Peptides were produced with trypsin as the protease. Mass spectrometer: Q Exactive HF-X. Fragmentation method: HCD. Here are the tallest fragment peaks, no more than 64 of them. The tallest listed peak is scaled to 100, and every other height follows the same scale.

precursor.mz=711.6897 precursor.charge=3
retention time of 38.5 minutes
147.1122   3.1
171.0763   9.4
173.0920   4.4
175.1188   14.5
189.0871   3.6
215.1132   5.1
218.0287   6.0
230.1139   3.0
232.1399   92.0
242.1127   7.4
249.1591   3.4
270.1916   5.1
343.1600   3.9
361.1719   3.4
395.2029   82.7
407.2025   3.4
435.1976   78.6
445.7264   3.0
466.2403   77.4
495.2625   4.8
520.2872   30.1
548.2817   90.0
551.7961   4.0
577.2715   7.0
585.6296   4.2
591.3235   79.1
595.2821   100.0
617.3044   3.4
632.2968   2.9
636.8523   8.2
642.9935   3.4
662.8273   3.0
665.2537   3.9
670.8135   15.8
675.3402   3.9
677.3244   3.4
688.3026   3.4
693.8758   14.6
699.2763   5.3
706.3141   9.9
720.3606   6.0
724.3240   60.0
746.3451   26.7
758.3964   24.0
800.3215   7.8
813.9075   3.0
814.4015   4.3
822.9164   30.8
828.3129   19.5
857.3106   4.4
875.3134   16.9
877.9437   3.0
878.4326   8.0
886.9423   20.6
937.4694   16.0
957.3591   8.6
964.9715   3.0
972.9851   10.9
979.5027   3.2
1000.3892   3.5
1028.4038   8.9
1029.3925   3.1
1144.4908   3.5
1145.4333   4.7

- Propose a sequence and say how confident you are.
  1. STATQEENGLLVGGTRSEAGR (0.99)

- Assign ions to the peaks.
  b2-18: 171.0763
y1: 175.1188
b2: 189.0871
y2-17: 215.1132
y2: 232.1399
b3-18: 242.1127
b4-18: 343.1600
b4: 361.1719
y9^2: 445.7264
y10^2: 495.2625
y11^2: 551.7961
y13^2: 636.8523
y6: 675.3402
y14^2: 693.8758
y15^2: 758.3964
y16-18^2: 813.9075
y16-17^2: 814.4015
y16^2: 822.9164
y17-18^2: 877.9437
y17-17^2: 878.4326
y17^2: 886.9423
y18^2: 937.4694
y19^2: 972.9851

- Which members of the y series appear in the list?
  y1, y2, y6, y9, y10, y11, y13, y14, y15, y16, y17, y18 and y19.

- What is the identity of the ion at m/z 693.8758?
  The peak at m/z 693.8758 comes from y14^2, that is, the last 14 residues (NGLLVGGTRSEAGR), charge 2+.